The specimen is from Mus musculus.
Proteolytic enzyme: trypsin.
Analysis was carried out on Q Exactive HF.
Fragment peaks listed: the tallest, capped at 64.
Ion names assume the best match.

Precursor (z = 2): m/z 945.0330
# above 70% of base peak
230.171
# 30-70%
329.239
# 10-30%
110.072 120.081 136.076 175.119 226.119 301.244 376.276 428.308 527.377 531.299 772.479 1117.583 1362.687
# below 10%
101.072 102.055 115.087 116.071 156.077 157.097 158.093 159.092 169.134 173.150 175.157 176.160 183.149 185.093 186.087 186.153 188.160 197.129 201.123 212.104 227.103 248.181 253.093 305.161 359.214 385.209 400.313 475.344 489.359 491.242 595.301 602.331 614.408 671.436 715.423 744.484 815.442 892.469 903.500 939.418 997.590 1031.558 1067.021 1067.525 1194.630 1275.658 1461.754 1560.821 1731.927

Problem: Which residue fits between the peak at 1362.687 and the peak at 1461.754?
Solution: For a gap of 99.067, the match is valine (V), with residue mass 99.068.

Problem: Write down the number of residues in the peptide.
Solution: A total of 15 residues.

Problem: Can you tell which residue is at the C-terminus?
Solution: R = arginine.

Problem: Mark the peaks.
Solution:
m/z 230.171: tag ion
m/z 329.239: b_1
m/z 428.308: b_2
m/z 301.244: a_1
m/z 120.081: immonium F
m/z 175.119: y_1
m/z 226.119: int. PQ
m/z 772.479: b_6
m/z 1117.583: y_9
m/z 1362.687: y_12
m/z 527.377: b_3
m/z 892.469: y_7
m/z 101.072: immonium Q
m/z 1461.754: y_13
m/z 1560.821: y_14
m/z 671.436: b_5
m/z 400.313: a_2
m/z 997.590: b_8
m/z 158.093: y_1-NH3
m/z 185.093: int. PS
m/z 744.484: a_6
m/z 614.408: b_4
m/z 305.161: y_2-NH3
m/z 159.092: immonium W
m/z 1275.658: y_11
m/z 157.097: int. PS-CO
m/z 385.209: int. PSLS
m/z 201.123: int. SL
m/z 491.242: y_3-NH3
m/z 595.301: y_4

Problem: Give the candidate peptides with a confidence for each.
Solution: [TMT6plex]-VVVSGTPQPSLSWFR (confidence 0.99)

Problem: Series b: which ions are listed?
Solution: b1, b2, b3, b4, b5, b6 and b8.